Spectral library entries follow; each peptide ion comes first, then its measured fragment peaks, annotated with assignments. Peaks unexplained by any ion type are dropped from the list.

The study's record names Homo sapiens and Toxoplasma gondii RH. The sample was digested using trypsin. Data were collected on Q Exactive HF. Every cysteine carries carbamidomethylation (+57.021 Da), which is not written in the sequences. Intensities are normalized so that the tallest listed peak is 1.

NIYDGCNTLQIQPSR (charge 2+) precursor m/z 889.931
136.076; 0.02 "Y immonium"
175.119; 0.02 "y1"
200.140; 0.11 "a2"
228.135; 0.04 "b2"
342.178; 0.03 "y3-NH3"
359.204; 0.23 "y3"
391.197; 0.02 "b3"
470.237; 0.05 "y4-NH3"
487.263; 0.18 "y4"
600.349; 0.15 "y5"
728.407; 0.30 "y6"
841.493; 0.25 "y7"
942.541; 0.24 "y8"
1056.583; 0.34 "y9"
1216.611; 0.21 "y10"
1256.608; 0.07 "y11-NH3"
1273.634; 0.83 "y11"
1371.645; 0.15 "y12-NH3"
1388.663; 0.93 "y12"
1533.710; 0.15 "y13-H2O"
1551.724; 1.00 "y13"
Estimated confidence: 0.99

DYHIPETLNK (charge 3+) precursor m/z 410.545
110.072; 0.15 "H immonium"
129.103; 0.19 "y1-H2O"
136.076; 0.17 "Y immonium"
147.114; 0.12 "y1"
261.156; 0.23 "y2"
398.146; 0.21 "b3-H2O"
416.158; 1.00 "b3"
475.291; 0.29 "y4"
501.247; 0.13 "a4"
529.241; 0.36 "b4"
586.325; 0.22 "y5-H2O"
604.336; 0.11 "y5"
683.372; 0.15 "y6-H2O"
701.388; 0.12 "y6"
Estimated confidence: 0.99